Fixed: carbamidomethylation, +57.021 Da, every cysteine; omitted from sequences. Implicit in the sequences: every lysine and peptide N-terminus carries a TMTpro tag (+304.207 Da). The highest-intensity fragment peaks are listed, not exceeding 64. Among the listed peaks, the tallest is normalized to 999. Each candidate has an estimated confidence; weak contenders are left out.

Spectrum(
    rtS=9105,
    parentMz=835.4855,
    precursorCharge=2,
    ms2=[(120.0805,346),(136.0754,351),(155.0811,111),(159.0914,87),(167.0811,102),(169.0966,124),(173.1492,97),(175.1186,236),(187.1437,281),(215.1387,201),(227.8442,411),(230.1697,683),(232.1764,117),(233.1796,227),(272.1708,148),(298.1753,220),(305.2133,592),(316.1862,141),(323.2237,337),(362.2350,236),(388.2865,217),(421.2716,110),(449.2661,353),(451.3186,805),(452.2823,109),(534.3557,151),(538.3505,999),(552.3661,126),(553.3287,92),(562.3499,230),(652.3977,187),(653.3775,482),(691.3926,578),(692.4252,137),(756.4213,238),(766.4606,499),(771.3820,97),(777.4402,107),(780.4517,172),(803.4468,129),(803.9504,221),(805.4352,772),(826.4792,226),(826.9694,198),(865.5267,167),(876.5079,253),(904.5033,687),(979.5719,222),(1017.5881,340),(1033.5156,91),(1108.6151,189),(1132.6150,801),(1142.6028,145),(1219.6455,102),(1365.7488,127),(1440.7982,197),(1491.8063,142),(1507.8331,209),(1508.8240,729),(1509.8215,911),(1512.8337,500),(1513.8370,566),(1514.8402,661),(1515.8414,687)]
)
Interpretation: GSLENVLDSK [near certain, 99%]
Chemical formula: C60[13C]14H126N14[15N]4O24
Precursor error: +1.3 ppm
Intensity explained: 45%
Source protein: Ubiquitin carboxyl-terminal hydrolase 8 (USP8, P40818)
Organism: Homo sapiens
Residues the ladder does not order: none
Matched peaks: y1 451.3186; y2 538.3505; y3 653.3775; y4 766.4606; y5 865.5267; y6 979.5719; y7 1108.6151; b1 362.2350; b2 449.2661; b3 562.3499; b4 691.3926; b5 805.4352; b6 904.5033; b7 1017.5881; b8 1132.6150; b9 1219.6455; a2 421.2716; a3 534.3557; a5 777.4402; a6 876.5079; parent-18^2+ 826.4792; parent-17^2+ 826.9694; tag ion 305.2133

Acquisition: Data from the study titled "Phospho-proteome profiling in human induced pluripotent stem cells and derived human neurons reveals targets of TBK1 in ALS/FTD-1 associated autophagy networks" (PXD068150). The sample under study is from Homo sapiens. Recorded for this sample: method: TMTpro 18-plex, Orbitrap HCD MS2. The protease used was trypsin. The fragmentation method was HCD.